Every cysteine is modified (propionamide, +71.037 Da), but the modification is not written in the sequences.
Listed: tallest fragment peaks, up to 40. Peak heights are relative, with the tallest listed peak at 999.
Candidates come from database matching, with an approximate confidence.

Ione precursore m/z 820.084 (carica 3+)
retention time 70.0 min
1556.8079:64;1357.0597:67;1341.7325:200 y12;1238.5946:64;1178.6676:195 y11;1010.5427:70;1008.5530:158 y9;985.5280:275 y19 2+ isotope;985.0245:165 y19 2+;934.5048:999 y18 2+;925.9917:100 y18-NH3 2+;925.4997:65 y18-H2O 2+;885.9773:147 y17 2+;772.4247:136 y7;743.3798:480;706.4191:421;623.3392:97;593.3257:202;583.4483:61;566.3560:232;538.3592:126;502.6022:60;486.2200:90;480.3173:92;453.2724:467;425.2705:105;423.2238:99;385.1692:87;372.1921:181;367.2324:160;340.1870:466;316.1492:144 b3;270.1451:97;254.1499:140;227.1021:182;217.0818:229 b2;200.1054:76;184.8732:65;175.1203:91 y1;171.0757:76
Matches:
1. TDVCTPGGTTIYGLHVLEQGGLR | 0.90
Theoretical neutral mass: 2457.2322 Da
Share of listed intensity explained: 40%
Backbone bonds with an ion: 10 of 22
Measured neutral mass: 2457.230 Da
Order not fixed by the main ion series: T1-D2, G7-I11, G13-L14, H15-V16, L17-L22

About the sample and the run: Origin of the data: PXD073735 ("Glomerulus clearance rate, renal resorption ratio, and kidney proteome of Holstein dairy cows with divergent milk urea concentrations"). This one is from Bos taurus. Digestion: trypsin. The spectra were recorded on Q Exactive HF.